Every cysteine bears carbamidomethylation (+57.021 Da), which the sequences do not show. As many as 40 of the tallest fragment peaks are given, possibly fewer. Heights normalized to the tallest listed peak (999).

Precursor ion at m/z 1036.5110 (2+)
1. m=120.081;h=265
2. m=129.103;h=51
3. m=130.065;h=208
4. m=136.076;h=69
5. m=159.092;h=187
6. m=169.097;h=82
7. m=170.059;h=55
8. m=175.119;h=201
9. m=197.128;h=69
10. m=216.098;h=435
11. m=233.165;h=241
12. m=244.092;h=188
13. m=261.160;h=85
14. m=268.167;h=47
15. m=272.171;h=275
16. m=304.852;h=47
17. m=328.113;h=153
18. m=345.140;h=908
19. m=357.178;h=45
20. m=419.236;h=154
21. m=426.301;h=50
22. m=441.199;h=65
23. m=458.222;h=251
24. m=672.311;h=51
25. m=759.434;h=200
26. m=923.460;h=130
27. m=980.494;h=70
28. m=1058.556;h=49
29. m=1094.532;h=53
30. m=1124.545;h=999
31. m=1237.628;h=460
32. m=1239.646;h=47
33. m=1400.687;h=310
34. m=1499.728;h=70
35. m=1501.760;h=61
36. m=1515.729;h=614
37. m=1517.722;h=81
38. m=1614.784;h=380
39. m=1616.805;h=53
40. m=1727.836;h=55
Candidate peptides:
1. TNEIVDYISGGGFSNVFPR (0.99)
Elemental formula: C93H138N24O30 | Matched intensity: 77% | Bond coverage: 12 of 18
Ions assigned: {"immonium F": 120.08, "immonium Y": 136.08, "y(1)": 175.12, "b(2)": 216.10, "internal-NE": 244.09, "y(2)": 272.17, "b(3)-NH3": 328.11, "b(3)": 345.14, "internal-NEI": 357.18, "y(3)": 419.24, "b(4)-NH3": 441.20, "b(4)": 458.22, "b(6)": 672.31, "y(8)": 923.46, "y(9)": 980.49, "y(11)": 1124.55, "y(12)": 1237.63, "y(13)": 1400.69, "y(14)": 1515.73, "y(15)": 1614.78}

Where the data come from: The biological material was derived from Homo sapiens. Frag. method: HCD.